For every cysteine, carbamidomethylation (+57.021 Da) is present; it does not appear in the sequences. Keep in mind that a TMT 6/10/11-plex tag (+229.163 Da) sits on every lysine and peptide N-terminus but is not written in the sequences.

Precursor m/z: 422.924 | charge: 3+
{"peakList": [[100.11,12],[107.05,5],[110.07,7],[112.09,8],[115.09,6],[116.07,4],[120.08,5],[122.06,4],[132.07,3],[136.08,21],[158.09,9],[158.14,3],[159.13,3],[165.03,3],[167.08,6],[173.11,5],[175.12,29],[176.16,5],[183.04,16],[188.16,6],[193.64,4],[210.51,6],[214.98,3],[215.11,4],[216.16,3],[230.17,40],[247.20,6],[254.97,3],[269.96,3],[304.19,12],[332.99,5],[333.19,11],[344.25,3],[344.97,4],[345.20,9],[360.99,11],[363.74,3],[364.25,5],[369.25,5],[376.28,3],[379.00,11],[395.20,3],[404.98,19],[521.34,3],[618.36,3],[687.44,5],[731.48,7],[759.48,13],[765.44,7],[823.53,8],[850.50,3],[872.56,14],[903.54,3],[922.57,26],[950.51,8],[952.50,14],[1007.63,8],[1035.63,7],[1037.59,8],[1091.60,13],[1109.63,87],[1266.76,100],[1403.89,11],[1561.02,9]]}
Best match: DGKLYGR (fairly confident, 90%)
Theoretical neutral mass: 1265.7498 Da
Explained intensity: 43%
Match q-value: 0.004
Neutral mass: 1265.750 Da
Peak labels:
- 175.12: y1+
- 395.20: y3+
- 922.57: y6+
- 345.20: b1+
- 759.48: b3+
- 872.56: b4+
- 1035.63: b5+
- 158.09: y1-NH3+
- 215.11: y2-NH3+
- 731.48: a3+
- 1007.63: a5+
- 1266.76: p+
- 112.09: imm(R-NH3)
- 136.08: imm(Y)
- 230.17: tag ion

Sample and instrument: Taxonomy: Homo sapiens. Proteins were subjected to digestion with trypsin. MS instrument: Q Exactive HF-X. The peak lists were processed by MaxQuant, which moves fragments of known charge to their 1+ m/z.